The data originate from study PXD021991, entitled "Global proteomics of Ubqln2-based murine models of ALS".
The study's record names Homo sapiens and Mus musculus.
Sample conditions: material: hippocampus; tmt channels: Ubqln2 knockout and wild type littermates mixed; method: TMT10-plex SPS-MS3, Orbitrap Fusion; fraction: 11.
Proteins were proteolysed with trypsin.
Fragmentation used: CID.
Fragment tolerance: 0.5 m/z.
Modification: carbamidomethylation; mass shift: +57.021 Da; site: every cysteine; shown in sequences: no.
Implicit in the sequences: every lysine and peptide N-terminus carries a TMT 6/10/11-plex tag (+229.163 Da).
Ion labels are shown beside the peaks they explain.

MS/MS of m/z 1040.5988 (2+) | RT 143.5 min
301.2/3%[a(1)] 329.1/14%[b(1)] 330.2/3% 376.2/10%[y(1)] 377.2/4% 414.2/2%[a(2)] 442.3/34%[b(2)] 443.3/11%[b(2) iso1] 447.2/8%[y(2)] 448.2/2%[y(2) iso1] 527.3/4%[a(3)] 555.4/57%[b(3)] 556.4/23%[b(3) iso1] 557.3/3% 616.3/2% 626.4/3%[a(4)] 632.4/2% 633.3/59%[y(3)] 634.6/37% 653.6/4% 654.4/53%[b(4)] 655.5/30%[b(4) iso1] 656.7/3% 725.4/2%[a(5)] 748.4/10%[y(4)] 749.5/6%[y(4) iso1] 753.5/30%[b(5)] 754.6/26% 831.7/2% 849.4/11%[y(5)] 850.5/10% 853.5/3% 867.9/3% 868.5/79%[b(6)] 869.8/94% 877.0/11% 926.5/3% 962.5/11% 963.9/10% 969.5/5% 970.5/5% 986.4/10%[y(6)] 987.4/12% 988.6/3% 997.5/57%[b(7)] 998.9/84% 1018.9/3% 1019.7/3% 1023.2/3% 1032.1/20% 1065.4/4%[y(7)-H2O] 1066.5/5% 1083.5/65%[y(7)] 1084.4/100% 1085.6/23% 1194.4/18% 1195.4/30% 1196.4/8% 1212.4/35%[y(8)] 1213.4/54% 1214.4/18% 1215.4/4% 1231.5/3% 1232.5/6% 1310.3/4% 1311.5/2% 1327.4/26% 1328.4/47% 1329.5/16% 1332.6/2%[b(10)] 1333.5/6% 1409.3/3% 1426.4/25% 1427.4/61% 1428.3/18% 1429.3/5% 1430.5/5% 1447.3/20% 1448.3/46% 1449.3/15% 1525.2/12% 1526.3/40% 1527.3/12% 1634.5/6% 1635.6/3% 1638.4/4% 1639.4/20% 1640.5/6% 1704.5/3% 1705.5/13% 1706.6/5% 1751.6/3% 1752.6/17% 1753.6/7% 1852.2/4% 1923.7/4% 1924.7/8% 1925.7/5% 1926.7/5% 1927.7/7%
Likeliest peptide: VLLVVDEPHTDWAK
Estimated confidence: 0.99
PTMs: only the fixed ones
Calculated monoisotopic mass: 2079.1770 Da
Precursor error: +2.9 ppm
Intensity explained: 36%
Backbone bonds with an ion: 13 of 13
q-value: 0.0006
Taxon: Mus musculus
Neutral mass: 2079.183 Da